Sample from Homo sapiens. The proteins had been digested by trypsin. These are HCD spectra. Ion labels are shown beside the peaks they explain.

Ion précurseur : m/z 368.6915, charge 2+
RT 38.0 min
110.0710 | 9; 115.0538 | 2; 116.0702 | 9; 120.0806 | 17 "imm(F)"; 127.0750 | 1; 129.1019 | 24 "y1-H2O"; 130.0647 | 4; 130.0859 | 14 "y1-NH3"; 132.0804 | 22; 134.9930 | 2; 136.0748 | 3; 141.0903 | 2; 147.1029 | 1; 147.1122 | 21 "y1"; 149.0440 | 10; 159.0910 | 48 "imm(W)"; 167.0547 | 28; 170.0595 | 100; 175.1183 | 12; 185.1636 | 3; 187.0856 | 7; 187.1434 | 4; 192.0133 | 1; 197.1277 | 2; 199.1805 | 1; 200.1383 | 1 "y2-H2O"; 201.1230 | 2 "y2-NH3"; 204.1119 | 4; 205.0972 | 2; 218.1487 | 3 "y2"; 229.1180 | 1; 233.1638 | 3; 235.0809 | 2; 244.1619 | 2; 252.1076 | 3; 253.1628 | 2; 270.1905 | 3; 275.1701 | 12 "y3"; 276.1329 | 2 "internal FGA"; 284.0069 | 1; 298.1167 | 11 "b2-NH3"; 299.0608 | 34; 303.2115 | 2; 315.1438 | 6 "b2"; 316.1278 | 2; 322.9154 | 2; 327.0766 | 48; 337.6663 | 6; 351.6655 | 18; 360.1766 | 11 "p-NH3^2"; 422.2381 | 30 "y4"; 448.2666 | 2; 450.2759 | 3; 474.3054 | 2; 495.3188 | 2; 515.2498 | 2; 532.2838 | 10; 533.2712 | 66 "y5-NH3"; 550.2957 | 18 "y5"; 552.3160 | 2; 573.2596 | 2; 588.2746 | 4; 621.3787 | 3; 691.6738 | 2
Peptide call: WQFGAK
Chance of being right: 0.99
Modified residues: none
Formula: C36H49N9O8
Theoretical neutral mass: 735.3704 Da
Precursor mass error: -2.7 ppm
Explained intensity: 42%
Protein's organism: Homo sapiens
Precursor neutral mass: 735.368 Da